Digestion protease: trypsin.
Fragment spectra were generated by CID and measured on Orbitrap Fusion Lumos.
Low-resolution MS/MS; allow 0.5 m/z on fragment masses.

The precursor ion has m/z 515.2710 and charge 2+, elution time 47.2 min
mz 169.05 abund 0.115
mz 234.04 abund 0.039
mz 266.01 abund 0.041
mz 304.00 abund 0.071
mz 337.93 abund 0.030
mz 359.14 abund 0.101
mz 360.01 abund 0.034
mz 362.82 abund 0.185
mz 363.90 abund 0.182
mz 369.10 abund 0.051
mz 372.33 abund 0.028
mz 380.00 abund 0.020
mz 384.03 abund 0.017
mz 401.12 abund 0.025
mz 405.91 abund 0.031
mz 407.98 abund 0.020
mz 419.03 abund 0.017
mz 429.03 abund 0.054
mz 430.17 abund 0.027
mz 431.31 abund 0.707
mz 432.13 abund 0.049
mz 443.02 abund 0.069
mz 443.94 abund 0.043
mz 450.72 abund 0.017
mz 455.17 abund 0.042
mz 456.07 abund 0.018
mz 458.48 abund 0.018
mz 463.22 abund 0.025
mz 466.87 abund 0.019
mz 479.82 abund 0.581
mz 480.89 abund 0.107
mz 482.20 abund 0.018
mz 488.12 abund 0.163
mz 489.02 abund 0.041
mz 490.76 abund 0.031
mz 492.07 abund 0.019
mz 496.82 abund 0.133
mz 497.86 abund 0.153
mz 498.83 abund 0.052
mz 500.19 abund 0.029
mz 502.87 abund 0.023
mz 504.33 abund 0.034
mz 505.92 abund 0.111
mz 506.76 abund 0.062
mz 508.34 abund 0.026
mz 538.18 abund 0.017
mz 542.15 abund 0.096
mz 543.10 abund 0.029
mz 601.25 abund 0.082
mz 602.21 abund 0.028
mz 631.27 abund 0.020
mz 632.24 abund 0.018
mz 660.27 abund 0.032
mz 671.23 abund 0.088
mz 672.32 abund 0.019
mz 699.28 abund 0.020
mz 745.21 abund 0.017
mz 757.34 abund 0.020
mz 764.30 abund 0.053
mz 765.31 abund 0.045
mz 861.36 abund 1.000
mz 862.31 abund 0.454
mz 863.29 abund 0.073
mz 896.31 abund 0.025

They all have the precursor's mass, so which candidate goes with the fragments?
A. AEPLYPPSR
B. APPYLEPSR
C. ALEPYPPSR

Pick B, APPYLEPSR. Ion matches (b and y): 4 for A, 12 for B and 4 for C.

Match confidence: 0.99
Fragment ions: b2+ at 169.05, b3+ at 266.01, y3+ at 359.14, y3+ isotope at 360.01, a4+ at 401.12, b4+ at 429.03, y7++ at 431.31, y8++ at 479.82, y4+ at 488.12, y4+ isotope at 489.02, b5+ at 542.15, b5+ isotope at 543.10, y5+ at 601.25, y5+ isotope at 602.21, b6+ at 671.23, b6+ isotope at 672.32, y6+ at 764.30, y7+ at 861.36, y7+ isotope at 862.31